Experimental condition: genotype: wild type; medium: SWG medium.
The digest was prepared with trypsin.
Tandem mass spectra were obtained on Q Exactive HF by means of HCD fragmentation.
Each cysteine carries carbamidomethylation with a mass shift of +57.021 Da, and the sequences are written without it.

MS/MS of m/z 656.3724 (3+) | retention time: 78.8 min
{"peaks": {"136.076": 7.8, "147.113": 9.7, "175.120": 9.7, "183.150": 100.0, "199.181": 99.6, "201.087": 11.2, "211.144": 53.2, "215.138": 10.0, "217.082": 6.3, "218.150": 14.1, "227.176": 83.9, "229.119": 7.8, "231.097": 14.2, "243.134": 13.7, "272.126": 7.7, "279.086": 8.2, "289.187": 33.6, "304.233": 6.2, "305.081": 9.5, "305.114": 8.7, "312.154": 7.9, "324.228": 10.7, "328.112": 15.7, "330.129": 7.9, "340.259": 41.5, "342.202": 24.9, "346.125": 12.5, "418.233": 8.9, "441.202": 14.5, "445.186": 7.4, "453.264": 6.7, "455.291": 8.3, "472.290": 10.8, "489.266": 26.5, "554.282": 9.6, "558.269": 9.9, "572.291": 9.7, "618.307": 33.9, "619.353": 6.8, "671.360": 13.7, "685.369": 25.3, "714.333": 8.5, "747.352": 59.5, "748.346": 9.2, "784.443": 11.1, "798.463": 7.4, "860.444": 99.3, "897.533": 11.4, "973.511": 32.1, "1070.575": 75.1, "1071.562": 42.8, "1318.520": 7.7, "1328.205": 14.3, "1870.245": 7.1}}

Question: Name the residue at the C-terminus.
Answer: Residue: lysine (K).

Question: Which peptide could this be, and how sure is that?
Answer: LILLDTEVPILEEAEAAK
Match confidence: 99%

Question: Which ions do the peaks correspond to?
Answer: 147.113 y1; 183.150 internal PI-28; 199.181 a2; 201.087 internal EA; 211.144 internal PI; 215.138 internal LE-28; 217.082 internal DT; 218.150 y2; 227.176 b2; 229.119 internal LD; 231.097 internal TE; 243.134 internal LE; 272.126 internal AEA; 289.187 y3; 324.228 internal PIL; 328.112 internal DTE-18; 330.129 internal EEA; 340.259 b3; 342.202 internal LLD; 346.125 internal DTE; 418.233 y4; 455.291 internal ILLD; 489.266 y5; 618.307 y6; 747.352 y7; 798.463 b7; 860.444 y8; 897.533 b8; 973.511 y9; 1070.575 y10

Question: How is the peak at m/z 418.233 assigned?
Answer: The signal at m/z 418.233 corresponds to y4, namely the last 4 residues (EAAK), charge 1+.

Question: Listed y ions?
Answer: y1, y2, y3, y4, y5, y6, y7, y8, y9 and y10.

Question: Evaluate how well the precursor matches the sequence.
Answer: m/z calculated: 656.3698. Resulting error: +4.0 ppm.